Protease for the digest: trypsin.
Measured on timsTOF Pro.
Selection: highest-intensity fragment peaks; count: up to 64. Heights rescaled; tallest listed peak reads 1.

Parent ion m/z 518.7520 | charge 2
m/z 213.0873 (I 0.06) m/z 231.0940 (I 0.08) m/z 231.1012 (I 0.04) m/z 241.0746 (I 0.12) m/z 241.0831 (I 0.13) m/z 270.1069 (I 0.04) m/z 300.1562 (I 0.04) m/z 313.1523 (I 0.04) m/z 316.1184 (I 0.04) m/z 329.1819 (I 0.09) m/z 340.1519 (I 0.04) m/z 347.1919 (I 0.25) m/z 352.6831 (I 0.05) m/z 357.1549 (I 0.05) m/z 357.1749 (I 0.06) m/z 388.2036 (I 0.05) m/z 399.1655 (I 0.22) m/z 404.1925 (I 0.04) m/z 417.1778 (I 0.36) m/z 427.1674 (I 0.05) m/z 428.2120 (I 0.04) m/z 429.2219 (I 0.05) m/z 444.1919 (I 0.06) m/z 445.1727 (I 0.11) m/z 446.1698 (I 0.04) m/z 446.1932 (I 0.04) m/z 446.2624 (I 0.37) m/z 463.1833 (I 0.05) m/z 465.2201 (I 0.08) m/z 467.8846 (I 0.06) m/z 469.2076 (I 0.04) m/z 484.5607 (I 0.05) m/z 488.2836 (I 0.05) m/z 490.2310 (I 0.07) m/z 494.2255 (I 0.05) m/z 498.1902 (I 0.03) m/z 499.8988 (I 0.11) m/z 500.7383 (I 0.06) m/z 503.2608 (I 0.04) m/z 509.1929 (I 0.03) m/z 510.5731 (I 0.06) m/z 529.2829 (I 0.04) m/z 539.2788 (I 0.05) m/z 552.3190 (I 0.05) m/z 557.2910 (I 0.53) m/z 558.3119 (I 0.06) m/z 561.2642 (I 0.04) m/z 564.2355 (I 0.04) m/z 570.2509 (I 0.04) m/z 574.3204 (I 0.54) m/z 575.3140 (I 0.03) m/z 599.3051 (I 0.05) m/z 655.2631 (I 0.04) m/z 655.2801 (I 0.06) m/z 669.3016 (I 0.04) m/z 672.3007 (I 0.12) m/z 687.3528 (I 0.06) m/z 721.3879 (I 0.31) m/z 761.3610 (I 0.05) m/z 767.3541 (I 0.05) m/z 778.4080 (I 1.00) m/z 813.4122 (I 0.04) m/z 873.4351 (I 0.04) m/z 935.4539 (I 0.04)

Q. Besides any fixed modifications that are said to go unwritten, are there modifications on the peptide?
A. No, nothing to report.

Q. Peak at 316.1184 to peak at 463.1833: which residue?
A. A gap of 147.0649 fits phenylalanine (F), residue mass 147.0684.

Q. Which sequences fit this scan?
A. EEGFQVEAK (99%)

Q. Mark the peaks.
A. 347.1919 = y3; 446.2624 = y4; 574.3204 = y5; 721.3879 = y6; 778.4080 = y7; 316.1184 = b3; 463.1833 = b4; 329.1819 = y3-H2O; 557.2910 = y5-NH3; 352.6831 = y6-NH3²⁺; 241.0831 = b2-H2O; 445.1727 = b4-H2O; 672.3007 = b6-H2O; 300.1562 = internal VEA; 357.1749 = internal QVE; 428.2120 = internal QVEA

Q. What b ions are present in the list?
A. b3 and b4.

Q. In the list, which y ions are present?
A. y3, y4, y5, y6 and y7.

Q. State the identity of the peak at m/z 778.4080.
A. m/z 778.4080 is y7: the last 7 residues (GFQVEAK), charge 1+.

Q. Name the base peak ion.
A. The m/z 778.4080 peak is y7, meaning the last 7 residues (GFQVEAK), charge 1+.